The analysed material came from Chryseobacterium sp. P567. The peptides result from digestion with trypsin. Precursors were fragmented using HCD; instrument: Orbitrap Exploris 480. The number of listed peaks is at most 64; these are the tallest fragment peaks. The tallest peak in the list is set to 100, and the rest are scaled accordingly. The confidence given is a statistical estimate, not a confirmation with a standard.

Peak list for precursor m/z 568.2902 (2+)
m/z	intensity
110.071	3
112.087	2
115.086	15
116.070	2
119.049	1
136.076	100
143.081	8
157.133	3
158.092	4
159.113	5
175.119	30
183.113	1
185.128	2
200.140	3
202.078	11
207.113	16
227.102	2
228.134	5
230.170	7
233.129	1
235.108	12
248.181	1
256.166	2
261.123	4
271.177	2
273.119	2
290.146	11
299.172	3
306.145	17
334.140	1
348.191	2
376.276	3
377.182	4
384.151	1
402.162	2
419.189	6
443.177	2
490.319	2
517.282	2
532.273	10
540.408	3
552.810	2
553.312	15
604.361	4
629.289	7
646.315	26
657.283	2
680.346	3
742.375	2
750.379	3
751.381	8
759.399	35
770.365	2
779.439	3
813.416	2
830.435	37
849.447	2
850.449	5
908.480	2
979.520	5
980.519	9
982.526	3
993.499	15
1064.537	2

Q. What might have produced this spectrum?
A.
1. AAYALNLEDR (prob. 99%)

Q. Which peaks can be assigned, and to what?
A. [(175.119, "y1"), (290.146, "y2"), (419.189, "y3"), (532.273, "y4"), (646.315, "y5"), (759.399, "y6"), (830.435, "y7"), (993.499, "y8"), (1064.537, "y9"), (143.081, "b2"), (306.145, "b3"), (377.182, "b4"), (158.092, "y1-NH3"), (273.119, "y2-NH3"), (402.162, "y3-NH3"), (629.289, "y5-NH3"), (742.375, "y6-NH3"), (813.416, "y7-NH3"), (115.086, "a2"), (157.133, "internal-AL-CO"), (185.128, "internal-AL"), (200.140, "internal-LN-CO"), (207.113, "internal-AY-CO"), (228.134, "internal-LN"), (235.108, "internal-AY"), (299.172, "internal-ALN"), (348.191, "internal-YAL"), (112.087, "imm R-NH3"), (136.076, "imm Y")]

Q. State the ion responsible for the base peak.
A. Peak m/z 136.076 -> imm Y: the immonium ion of tyrosine.

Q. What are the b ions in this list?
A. b2, b3 and b4.